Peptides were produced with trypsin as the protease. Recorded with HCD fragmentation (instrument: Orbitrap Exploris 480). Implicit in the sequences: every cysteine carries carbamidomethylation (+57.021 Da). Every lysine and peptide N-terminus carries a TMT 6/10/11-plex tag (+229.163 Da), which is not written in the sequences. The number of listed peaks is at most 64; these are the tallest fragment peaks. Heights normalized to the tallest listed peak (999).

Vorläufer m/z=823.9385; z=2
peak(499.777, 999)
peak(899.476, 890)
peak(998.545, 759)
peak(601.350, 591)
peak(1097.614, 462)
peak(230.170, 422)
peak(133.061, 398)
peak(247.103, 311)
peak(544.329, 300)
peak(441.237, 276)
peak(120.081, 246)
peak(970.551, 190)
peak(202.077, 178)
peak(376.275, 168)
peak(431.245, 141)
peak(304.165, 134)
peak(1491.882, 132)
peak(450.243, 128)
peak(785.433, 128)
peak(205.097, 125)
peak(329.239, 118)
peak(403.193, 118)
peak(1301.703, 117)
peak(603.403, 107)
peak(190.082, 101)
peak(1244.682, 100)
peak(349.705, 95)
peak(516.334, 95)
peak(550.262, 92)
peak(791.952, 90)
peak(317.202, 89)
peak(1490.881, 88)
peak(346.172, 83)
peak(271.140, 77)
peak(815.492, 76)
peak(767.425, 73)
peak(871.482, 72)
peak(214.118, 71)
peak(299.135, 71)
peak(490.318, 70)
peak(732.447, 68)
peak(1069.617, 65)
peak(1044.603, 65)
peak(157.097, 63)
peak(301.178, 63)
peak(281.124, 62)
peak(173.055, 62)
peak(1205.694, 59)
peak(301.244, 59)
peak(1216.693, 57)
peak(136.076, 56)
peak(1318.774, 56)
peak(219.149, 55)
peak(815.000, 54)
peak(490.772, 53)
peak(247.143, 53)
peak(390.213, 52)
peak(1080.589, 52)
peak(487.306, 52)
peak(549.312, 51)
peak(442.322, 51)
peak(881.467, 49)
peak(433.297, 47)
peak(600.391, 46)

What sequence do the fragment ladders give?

Neutral mass 1645.862 Da (precursor m/z 823.9385, 2+).

From a start of water plus a proton (19.018), the y ions read from the C-terminal end:
y1 133.061: +114.043 = N
y2 190.082: +57.021 = G
y3 247.103: +57.021 = G
y4 346.172: +99.069 = V
y5 403.193: +57.021 = G
y6 550.262: +147.069 = F
Whole peptide (MH+) minus the last y ion: 1096.61 = a gap, not read here

For the b series, read from the N-terminus and start from a proton (1.007):
b1 317.202: +316.195 = S with the terminal +229.16
b2 431.245: +114.043 = N
b3 544.329: +113.084 = L/I
b4 601.350: +57.021 = G
b6 785.433: +184.083 = a gap (could be P + S, in either order)
b7 899.476: +114.043 = N
b8 998.545: +99.069 = V
b9 1097.614: +99.069 = V
b10 1244.682: +147.068 = F
b11 1301.703: +57.021 = G

Sequence with mass gaps: SNLG[184.083 Da]NVVFGVGGN. Read L as L or I.

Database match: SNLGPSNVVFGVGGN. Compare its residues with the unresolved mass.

PS weighs 184.085, for the gap of 184.083.
The whole peptide comes to 1645.863 Da, against 1645.862 measured.

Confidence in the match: firm, 99%
Fragment ions: y(1)+ +N (133.061), y(2)+ +G (190.082), y(3)+ +G (247.103), y(4)+ +V (346.172), y(5)+ +G (403.193), y(6)+ +F (550.262), b(1)+ +S (317.202), b(2)+ +N (431.245), b(3)+ +L (544.329), b(4)+ +G (601.350), b(6)+ +PS (785.433), b(7)+ +N (899.476), b(8)+ +V (998.545), b(9)+ +V (1097.614), b(10)+ +F (1244.682), b(11)+ +G (1301.703), y(2)-NH3+ (173.055), b(6)-H2O+ (767.425), b(7)-H2O+ (881.467), b(9)-NH3+ (1080.589), a(3)+ (516.334), a(7)+ (871.482), a(8)+ (970.551), a(9)+ (1069.617), a(10)+ (1216.693), internal-GV (157.097), internal-FG (205.097), internal-NV (214.118), internal-VF-CO (219.149), internal-VF (247.143), internal-GVGG (271.140), internal-PSN-H2O (281.124), internal-PSN (299.135), internal-VFG (304.165), F immonium (120.081), whole tag (230.170)